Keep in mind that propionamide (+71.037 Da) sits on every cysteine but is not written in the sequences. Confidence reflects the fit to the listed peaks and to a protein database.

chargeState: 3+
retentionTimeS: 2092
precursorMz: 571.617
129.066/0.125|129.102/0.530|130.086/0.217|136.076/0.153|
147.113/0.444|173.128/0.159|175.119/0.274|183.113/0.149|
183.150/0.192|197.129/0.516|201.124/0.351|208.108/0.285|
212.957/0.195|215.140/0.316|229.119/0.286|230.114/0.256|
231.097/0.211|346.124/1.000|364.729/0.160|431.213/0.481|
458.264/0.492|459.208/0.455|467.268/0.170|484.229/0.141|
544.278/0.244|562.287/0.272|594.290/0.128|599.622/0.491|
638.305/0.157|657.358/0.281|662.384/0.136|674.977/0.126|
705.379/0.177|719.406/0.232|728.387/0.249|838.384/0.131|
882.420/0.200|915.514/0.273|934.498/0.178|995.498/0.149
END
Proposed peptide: ETKPEAAEEALENGPK
Probability: 90%
Also possible: none
PTMs: none
Monoisotopic mass: 1711.8265 Da
Intensity explained: 22%
Bonds covered: 5 of 15
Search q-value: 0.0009
Source protein: Golgi resident protein GCP60 (ACBD3, F1MRE5)
Location: 348-363
Neutral mass: 1711.829 Da
Order taken from the database: E1-T2, K3-E9, E12-P15
Ion assignments:
147.113 → y1
544.278 → y5
657.358 → y6
728.387 → y7
231.097 → b2
129.102 → y1-H2O
130.086 → y1-NH3
838.384 → b8-H2O
484.229 → b9-H2O(2+)

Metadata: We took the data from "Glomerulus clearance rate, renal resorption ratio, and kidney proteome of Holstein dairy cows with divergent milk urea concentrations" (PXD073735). Sampled organism(s): Bos taurus. Conditions of this sample: strain: German Holstein; material: kidney cortex and medulla; medium: total mixed ration, 15% crude protein. Protease for the digest: trypsin. Acquisition was done on Q Exactive HF.